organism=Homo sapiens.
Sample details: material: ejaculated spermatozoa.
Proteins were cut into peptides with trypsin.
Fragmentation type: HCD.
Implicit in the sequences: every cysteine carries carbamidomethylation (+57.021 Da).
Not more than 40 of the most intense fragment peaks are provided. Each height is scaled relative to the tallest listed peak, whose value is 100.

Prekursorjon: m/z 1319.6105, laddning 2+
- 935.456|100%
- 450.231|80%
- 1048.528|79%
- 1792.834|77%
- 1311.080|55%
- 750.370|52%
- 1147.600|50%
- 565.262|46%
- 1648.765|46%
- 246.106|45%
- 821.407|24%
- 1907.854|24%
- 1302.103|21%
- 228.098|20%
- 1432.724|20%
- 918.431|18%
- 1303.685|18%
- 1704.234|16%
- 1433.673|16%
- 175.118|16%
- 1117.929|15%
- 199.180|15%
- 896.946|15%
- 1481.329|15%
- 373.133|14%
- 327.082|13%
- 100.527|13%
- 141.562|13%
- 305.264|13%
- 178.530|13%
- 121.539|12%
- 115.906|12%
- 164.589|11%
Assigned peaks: 175.118 is y1; 450.231 is y4; 565.262 is y5; 750.370 is y7; 821.407 is y8; 935.456 is y9; 1048.528 is y10; 1147.600 is y11; 1303.685 is y13; 1432.724 is y14; 1792.834 is y18; 896.946 is y18^2+; 1907.854 is y19; 246.106 is b3; 918.431 is y9-NH3; 228.098 is b3-H2O; 1311.080 is parent-NH3^2+; 373.133 is internal-NEE
Sequence: SSAINEEDGSSEEGVVINAGKDSTSR
Chance of being right: 0.90
PTMs: none | Chemical formula: C104H172N32O48 | Theoretical neutral mass: 2637.2002 Da | Precursor error: +2.4 ppm | Intensity explained: 75% | Species: Homo sapiens